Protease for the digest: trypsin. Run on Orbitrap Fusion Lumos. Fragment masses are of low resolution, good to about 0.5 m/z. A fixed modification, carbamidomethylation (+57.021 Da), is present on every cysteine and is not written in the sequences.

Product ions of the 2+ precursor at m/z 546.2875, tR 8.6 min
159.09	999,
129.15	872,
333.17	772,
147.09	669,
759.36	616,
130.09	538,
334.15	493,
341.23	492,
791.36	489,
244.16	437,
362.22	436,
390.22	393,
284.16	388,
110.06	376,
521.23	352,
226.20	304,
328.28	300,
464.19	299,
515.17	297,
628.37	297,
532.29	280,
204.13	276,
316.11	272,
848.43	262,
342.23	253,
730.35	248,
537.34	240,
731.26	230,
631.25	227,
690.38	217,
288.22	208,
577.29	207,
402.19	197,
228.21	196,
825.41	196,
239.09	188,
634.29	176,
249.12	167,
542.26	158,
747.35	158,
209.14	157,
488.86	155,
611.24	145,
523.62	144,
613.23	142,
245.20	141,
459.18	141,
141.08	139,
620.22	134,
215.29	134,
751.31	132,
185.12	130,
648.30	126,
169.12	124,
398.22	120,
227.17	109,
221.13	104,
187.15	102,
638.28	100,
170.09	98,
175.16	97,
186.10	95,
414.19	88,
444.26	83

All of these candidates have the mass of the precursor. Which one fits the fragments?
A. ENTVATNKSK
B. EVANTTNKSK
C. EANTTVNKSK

A
Number of matched b and y ions: 10 for A, 6 for B and 4 for C.

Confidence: very strong, 99%
Peak labels:
ion	m/z
y1-H2O	129.15
y1	147.09
b2	244.16
y3	362.22
b4	444.26
b5	515.17
prec-H2O^2	537.34
y5	577.29
y6	648.30
b7	730.35
y7	747.35
y8	848.43